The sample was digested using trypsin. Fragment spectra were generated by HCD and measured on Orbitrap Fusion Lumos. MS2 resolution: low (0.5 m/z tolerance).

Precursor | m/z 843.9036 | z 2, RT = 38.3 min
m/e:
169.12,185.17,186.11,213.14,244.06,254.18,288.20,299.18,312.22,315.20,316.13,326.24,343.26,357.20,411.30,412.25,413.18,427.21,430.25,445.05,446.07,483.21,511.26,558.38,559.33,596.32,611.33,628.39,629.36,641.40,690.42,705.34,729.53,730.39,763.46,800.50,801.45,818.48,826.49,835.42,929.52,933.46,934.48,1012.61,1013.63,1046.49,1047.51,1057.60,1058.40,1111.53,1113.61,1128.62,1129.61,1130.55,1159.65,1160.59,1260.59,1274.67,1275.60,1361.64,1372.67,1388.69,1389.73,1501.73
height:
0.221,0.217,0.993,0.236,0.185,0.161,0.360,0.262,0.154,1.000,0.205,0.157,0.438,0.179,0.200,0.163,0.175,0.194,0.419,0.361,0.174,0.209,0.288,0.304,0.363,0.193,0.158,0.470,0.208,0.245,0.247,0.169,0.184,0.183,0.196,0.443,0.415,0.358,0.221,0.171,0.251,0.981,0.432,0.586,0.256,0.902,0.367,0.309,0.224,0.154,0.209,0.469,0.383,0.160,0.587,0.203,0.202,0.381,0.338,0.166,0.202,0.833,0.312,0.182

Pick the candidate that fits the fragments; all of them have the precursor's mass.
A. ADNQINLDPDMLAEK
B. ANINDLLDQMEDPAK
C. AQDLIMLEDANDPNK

Chosen: B (ANINDLLDQMEDPAK). Compare the matched b and y ions: 1 for A, 17 for B and 2 for C.

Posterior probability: 99%
Identified fragments:
- y3, 315.20
- b2, 186.11
- y8, 933.46
- y9, 1046.49
- y12, 1388.69
- y10, 1159.65
- b10, 1128.62
- y8 M+1, 934.48
- y4, 430.25
- b10 M+1, 1129.61
- y11, 1274.67
- y9 M+1, 1047.51
- y5, 559.33
- y7, 818.48
- y11 M+1, 1275.60
- y12 M+1, 1389.73
- b5-NH3, 511.26
- b3, 299.18
- y6, 690.42
- b6, 641.40
- b2-NH3, 169.12
- y10 M+1, 1160.59
- b12, 1372.67
- y13, 1501.73
- b4, 413.18
- b10-NH3, 1111.53